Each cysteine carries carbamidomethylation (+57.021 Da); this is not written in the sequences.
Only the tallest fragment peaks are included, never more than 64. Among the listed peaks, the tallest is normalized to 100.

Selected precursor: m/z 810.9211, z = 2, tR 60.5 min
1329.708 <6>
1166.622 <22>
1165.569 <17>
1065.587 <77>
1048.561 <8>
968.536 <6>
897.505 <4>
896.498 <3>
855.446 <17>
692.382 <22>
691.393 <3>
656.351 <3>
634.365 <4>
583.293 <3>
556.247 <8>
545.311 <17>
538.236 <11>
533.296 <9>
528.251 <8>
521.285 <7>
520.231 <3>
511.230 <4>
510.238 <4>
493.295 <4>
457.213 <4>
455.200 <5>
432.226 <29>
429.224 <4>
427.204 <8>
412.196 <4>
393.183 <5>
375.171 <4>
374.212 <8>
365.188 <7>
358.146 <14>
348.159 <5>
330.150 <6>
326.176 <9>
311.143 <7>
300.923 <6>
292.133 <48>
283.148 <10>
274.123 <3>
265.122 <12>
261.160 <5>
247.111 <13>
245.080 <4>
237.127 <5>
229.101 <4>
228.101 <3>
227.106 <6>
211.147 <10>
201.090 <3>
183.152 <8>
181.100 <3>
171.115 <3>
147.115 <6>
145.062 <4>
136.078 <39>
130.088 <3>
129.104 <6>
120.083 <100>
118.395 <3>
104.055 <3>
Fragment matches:
y1: 147.115
y2: 261.160
y4: 432.226
y5: 545.311
y6: 692.382
y7: 855.446
y8: 968.536
y9: 1065.587
y9²⁺: 533.296
y11: 1329.708
b2: 145.062
b3: 292.133
b4: 455.200
b5: 556.247
y1-H2O: 129.104
y1-NH3: 130.088
y9-NH3: 1048.561
y11-H2O²⁺: 656.351
b3-H2O: 274.123
b5-H2O: 538.236
a4: 427.204
a5: 528.251
int. LG: 171.115
int. PL-CO: 183.152
int. PL: 211.147
int. YT-CO: 237.127
int. YT-H2O: 247.111
int. YT: 265.122
int. FY-CO: 283.148
int. FY: 311.143
int. PLY: 374.212
int. PLYF: 521.285
int. PLYFL: 634.365
int. PLYFLG: 691.393
imm. F: 120.083
imm. Y: 136.078
Ranked matches:
1. SGFYTPLYFLGNNK (0.99)
Modified residues: none
Molecular formula: C78H109N17O21
Share of listed intensity explained: 77%
Measured neutral mass: 1619.828 Da

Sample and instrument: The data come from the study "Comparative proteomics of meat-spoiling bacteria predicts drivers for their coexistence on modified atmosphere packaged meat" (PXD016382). Conditions of this sample: material: bacterial cells; medium: meat simulation medium; time: exponential growth phase. Proteins were cut into peptides with trypsin. Fragmentation by HCD; spectra measured on Q Exactive HF-X.